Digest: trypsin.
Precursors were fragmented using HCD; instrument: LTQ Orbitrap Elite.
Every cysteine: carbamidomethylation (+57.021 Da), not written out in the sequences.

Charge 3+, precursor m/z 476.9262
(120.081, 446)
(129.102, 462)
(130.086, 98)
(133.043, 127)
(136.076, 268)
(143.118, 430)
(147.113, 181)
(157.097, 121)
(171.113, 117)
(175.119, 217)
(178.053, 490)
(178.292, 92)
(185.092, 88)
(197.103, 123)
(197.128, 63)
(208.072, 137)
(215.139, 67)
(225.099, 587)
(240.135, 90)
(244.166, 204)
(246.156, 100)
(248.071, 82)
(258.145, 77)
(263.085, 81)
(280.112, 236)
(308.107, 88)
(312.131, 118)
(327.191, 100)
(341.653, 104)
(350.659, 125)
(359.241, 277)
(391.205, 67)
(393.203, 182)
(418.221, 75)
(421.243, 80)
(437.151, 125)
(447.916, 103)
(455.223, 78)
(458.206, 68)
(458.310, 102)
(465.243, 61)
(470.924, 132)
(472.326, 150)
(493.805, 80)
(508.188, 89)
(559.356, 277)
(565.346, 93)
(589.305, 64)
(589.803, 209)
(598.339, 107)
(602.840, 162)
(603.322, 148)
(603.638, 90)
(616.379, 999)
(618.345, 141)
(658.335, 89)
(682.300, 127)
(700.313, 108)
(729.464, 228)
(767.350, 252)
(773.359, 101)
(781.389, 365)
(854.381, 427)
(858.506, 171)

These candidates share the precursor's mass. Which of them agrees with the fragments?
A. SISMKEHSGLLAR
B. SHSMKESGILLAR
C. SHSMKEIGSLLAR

The answer is C. Matched b and y ions by option: 5 for A, 12 for B and 14 for C.

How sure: 99%
What each peak is:
m/z 175.119: y1
m/z 246.156: y2
m/z 359.241: y3
m/z 472.326: y4
m/z 559.356: y5
m/z 616.379: y6
m/z 729.464: y7
m/z 858.506: y8
m/z 493.805: y9++
m/z 602.840: y11++
m/z 447.916: y12+++
m/z 225.099: b2
m/z 312.131: b3
m/z 700.313: b6
m/z 350.659: b6++
m/z 421.243: y8-NH3++
m/z 682.300: b6-H2O
m/z 341.653: b6-H2O++
m/z 197.103: a2
m/z 470.924: parent-H2O+++
m/z 240.135: internal IGS-H2O
m/z 258.145: internal IGS
Apparently also in the isolation window: CFEAFDNYHPK/3 at m/z 476.54, with y1 147.113, y2 244.166, b2 308.107, b3 437.151, b4 508.188, y5 658.335, y6 773.359